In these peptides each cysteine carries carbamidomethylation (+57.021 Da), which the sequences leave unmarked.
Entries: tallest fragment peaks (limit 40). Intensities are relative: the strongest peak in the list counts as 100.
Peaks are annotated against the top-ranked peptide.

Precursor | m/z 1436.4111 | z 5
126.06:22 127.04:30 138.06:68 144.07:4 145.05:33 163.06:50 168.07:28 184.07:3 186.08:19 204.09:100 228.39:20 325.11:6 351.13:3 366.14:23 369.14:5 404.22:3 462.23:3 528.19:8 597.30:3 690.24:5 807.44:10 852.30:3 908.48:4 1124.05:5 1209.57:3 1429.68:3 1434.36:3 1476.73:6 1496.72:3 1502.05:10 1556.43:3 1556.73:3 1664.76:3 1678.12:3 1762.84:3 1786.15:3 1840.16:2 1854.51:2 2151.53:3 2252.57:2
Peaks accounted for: nothing assigned
Peptide: no reliable match

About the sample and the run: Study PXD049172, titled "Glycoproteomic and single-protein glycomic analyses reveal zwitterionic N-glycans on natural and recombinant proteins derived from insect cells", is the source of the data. The study covers Spodoptera frugiperda and Trichoplusia ni. Sample details: strain: Sf9; material: whole cell lysate; medium: IPL-41 medium without additives; time: 4 days; extract: tryptic glycopeptides, IP-HILIC enriched; fraction: IP-HILIC fraction 37. Enzymatic digestion was performed using trypsin. Data were collected on Orbitrap Exploris 480.